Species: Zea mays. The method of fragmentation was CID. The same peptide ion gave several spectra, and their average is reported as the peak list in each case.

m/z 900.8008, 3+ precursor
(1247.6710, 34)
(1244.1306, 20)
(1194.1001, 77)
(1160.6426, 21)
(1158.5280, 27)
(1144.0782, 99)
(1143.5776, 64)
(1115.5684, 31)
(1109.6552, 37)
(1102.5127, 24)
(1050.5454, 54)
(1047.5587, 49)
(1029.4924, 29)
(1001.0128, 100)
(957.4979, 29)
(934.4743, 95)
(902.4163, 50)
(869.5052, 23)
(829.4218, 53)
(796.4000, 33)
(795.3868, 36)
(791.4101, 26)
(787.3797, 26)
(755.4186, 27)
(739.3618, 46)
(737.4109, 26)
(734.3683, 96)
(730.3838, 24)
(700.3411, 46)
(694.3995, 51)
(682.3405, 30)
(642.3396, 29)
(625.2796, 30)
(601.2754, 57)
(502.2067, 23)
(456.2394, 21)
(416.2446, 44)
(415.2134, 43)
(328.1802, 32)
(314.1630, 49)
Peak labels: y4 (416.2446), y6 +HE (682.3405), y7 +G (739.3618), y18^2 (957.4979), y19^2 +S (1001.0128), y20^2 +V (1050.5454), y23^2 +TGE (1194.1001), y23^3 (796.4000), y24^3 +V (829.4218), b3 +DVV (314.1630), b4 +T (415.2134), b6 +GE (601.2754), b7 +V (700.3411), b8 +S (787.3797), int. DLQV (456.2394)
Match: DVVTGEVSDLQVAGLFFAIGHEPATK (prob. 0.90)